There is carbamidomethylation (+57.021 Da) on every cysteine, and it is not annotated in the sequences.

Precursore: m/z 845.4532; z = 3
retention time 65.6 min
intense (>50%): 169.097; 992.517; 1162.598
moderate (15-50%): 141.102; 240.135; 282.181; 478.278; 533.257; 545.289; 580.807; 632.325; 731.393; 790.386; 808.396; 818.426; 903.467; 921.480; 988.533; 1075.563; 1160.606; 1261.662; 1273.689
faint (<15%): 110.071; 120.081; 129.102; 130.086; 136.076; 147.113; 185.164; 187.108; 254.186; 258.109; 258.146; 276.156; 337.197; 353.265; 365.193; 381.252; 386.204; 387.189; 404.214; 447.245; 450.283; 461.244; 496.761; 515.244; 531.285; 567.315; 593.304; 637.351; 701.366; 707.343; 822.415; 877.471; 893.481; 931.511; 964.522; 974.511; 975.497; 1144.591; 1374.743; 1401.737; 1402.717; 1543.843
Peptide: AVGHIN(deam)NTIAPALVSSGLSVVEQEK
ID confidence: good
Other contenders: AVGHINN(deam)TIAPALVSSGLSVVEQEK - speculative
Same sequence; the site is what is uncertain.
Modified residues: deamidation on N6; Taxon: Oryctolagus cuniculus; Order not fixed by the main ion series: A1-H4
Assignments (best match): 110.071 imm. H, 129.102 y1-H2O, 130.086 y1-NH3, 141.102 internal AP-CO, 147.113 y1, 169.097 internal AP, 187.108 internal VS, 240.135 internal APA, 258.109 internal EQ, 258.146 y2-H2O, 276.156 y2, 282.181 internal IAP, 337.197 a4, 365.193 b4, 381.252 internal PALV, 386.204 y3-H2O, 387.189 y3-NH3, 404.214 y3, 450.283 a5, 461.244 b9(2+), 478.278 b5, 496.761 b10(2+), 515.244 y4-H2O, 533.257 y4, 545.289 b11(2+), 580.807 b12(2+), 593.304 b6, 632.325 y5, 637.351 b13(2+), 707.343 b7, 731.393 y6, 790.386 b8-H2O, 808.396 b8, 818.426 y7, 893.481 b19-H2O(2+), 903.467 b9-H2O, 921.480 b9, 931.511 y8, 964.522 a10, 974.511 b10-H2O, 975.497 b10-NH3, 988.533 y9, 992.517 b10, 1075.563 y10, 1144.591 y11-H2O, 1160.606 b12, 1162.598 y11, 1261.662 y12, 1273.689 b13, 1374.743 y13

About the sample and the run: Sample organism: Oryctolagus cuniculus. Experimental condition: material: brain-derived extracellular vesicles. Protein cleavage by trypsin. Data acquired on Orbitrap Exploris 240.